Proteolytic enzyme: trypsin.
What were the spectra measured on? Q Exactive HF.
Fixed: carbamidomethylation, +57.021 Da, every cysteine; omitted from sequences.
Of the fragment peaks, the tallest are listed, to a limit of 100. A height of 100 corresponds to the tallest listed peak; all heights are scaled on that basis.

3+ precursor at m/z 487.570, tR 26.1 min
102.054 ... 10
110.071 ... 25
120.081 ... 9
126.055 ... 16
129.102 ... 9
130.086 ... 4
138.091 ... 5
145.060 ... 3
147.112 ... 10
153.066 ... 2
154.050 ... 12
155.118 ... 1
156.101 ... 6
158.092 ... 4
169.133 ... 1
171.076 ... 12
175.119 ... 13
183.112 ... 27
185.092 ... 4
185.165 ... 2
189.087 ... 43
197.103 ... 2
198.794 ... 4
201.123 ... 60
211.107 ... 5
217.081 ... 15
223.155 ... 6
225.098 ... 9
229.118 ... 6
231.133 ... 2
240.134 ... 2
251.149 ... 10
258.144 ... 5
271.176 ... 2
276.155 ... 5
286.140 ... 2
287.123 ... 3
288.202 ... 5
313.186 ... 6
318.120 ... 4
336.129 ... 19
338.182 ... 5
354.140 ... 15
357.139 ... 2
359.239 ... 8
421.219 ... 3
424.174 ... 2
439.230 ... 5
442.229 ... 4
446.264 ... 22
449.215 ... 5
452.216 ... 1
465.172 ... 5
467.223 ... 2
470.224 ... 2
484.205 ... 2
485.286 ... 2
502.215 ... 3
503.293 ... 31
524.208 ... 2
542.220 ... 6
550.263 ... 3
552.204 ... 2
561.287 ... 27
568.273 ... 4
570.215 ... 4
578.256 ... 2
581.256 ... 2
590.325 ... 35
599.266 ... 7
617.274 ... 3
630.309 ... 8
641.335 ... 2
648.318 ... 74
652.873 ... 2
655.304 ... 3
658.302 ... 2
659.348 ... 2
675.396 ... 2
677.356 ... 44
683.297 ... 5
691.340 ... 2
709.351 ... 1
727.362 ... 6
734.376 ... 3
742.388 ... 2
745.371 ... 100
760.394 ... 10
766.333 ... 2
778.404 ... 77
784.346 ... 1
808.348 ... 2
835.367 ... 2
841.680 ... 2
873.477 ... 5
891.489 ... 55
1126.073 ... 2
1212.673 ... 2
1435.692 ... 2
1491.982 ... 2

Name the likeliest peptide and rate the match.
1. SEESHLTSSGSALR - 99%

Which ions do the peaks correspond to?
778.404 → y8
891.489 → y9
677.356 → y7
189.087 → a2
590.325 → y6
503.293 → y5
110.071 → imm(H)
336.129 → ESH-H2O internal
217.081 → b2
354.140 → ESH internal
175.119 → y1
102.054 → imm(E)
760.394 → y8-H2O
251.149 → HL internal
225.098 → SH internal
359.239 → y3
223.155 → HL-CO internal
542.220 → a5
338.182 → SHL internal
288.202 → y2
683.297 → b6
439.230 → SHLT internal
873.477 → y9-H2O
158.092 → y1-NH3
570.215 → b5
655.304 → a6
145.060 → SG internal
659.348 → y7-H2O
552.204 → b5-H2O
467.223 → ESHL internal
766.333 → b7-H2O
271.176 → y2-NH3
197.103 → SH-CO internal
485.286 → y5-H2O
784.346 → b7